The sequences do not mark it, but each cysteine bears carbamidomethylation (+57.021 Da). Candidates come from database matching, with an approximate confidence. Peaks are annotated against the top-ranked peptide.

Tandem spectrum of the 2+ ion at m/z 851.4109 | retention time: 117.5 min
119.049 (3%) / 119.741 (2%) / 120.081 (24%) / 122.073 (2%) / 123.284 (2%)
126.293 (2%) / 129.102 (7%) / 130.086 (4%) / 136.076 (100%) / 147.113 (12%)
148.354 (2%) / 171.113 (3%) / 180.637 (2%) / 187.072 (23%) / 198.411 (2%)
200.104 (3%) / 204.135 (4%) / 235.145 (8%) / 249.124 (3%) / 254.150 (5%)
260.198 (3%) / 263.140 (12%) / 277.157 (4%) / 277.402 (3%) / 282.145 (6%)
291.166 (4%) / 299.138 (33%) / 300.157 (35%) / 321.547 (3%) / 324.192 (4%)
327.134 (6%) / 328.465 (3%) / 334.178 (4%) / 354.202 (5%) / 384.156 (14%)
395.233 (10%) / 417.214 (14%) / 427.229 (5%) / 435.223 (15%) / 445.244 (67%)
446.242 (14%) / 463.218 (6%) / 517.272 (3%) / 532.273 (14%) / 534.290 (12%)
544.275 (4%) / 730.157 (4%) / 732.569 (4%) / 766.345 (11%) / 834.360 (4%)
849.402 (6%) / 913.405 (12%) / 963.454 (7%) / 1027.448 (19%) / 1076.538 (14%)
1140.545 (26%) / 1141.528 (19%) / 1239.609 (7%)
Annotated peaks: y1 +K = 147.113, y2 +G = 204.135, y3 +S = 291.166, y5 +PG = 445.244, y6 +S = 532.273, y8 +M(ox)S = 766.345, y9 +F = 913.405, y10 +N = 1027.448, y11 +L = 1140.545, y12 +V = 1239.609, b2 +EG = 187.072, b3 +L = 300.157, b4 +Y = 463.218, y1-H2O = 129.102, y1-NH3 = 130.086, y5-H2O = 427.229, y10-CH4SO = 963.454, y11-CH4SO = 1076.538, b3-H2O = 282.145, b5-H2O = 544.275, a4 = 435.223, int GL = 171.113, int YV-CO = 235.145, int YV = 263.140, int LY = 277.157, int PGSG = 299.138, int GLY = 334.178, immonium F = 120.081, immonium Y = 136.076
Suggested sequence: EGLYVLNFM(ox)SSPGSGK
Posterior probability: 0.99
Formula: C75H116N18O25S; Precursor neutral mass: 1700.807 Da; Residues whose order the peaks leave open: E1-G2, M9-S10, P12-G13

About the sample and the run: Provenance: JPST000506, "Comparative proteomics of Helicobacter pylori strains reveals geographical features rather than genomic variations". The sample: organism: Helicobacter pylori. Peptides were produced with trypsin as the protease.